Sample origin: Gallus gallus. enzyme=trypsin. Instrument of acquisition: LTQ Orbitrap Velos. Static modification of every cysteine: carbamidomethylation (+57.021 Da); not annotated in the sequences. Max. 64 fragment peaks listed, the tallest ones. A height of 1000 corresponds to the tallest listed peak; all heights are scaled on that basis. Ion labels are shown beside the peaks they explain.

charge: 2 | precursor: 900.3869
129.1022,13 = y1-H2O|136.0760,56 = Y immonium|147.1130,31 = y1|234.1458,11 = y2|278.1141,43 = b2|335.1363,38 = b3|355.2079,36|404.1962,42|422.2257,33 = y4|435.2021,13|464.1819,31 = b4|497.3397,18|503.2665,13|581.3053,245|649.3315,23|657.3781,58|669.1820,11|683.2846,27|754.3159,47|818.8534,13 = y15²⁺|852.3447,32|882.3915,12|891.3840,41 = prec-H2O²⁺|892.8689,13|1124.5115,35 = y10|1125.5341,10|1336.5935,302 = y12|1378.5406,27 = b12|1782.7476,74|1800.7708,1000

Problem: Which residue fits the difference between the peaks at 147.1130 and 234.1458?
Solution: Gap: 87.0328 | Match: serine (S) | Residue mass: 87.0320

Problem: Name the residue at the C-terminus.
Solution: K (lysine).

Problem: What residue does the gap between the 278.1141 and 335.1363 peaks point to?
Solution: Measured gap 57.0222 versus residue mass 57.0215: a match to glycine (G).

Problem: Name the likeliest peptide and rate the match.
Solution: YNGEPDSTERNDTSSK
Confidence in the match: very strong, 99%

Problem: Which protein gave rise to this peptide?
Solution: Delta(14)-sterol reductase LBR (LBR, P23913), residues 128 to 143; it is shared, with other genes numbering 1.

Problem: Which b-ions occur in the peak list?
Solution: b2, b3, b4 and b12.